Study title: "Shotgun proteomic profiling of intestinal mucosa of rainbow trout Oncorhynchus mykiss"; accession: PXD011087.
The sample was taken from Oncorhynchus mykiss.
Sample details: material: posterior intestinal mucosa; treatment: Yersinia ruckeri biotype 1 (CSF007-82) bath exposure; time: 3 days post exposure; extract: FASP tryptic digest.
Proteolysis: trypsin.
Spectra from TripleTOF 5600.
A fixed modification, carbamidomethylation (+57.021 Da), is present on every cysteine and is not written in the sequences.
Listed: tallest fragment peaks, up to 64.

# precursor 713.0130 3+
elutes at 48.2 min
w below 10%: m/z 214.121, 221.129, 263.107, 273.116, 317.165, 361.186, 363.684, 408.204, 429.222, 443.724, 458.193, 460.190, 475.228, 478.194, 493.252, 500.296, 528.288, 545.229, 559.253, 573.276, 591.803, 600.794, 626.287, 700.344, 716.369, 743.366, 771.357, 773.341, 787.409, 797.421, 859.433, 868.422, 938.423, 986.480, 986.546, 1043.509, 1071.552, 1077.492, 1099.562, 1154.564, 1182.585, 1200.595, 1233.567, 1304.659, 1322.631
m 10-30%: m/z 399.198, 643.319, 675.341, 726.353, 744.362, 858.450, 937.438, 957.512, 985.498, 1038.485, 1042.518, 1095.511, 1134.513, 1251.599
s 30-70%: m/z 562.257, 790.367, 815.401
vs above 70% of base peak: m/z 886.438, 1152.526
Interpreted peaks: 273.116 y2-17 | 361.186 y3 | 363.684 b8-18^2 | 399.198 b9-18^2 | 408.204 b9^2 | 429.222 b5 | 443.724 b10^2 | 458.193 y4-17 | 475.228 y4 | 493.252 b11^2 | 500.296 a6 | 528.288 b6 | 545.229 y5-17 | 562.257 y5 | 591.803 b14-18^2 | 600.794 b14^2 | 626.287 b7-17 | 643.319 b7 | 675.341 y6 | 716.369 a8 | 726.353 b8-18 | 744.362 b8 | 773.341 y7-17 | 787.409 a9 | 790.367 y7 | 815.401 b9 | 868.422 b10-18 | 886.438 b10 | 937.438 y8 | 957.512 a11 | 985.498 b11 | 1038.485 y9 | 1042.518 b12 | 1071.552 a13 | 1077.492 y10-18 | 1095.511 y10 | 1099.562 b13 | 1134.513 y11-18 | 1152.526 y11 | 1182.585 b14-18 | 1200.595 b14 | 1251.599 y12 | 1322.631 y13
Possible identities:
#1 RGTGGVDTAAVGGTFDISNADR: near certain, 99%
Modifications: none
Calculated mass: 2136.0196 Da
Explained intensity: 90%
Cleavages seen: 15 of 21
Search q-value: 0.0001
Stretches of unproven order: R1-G5, A20-R22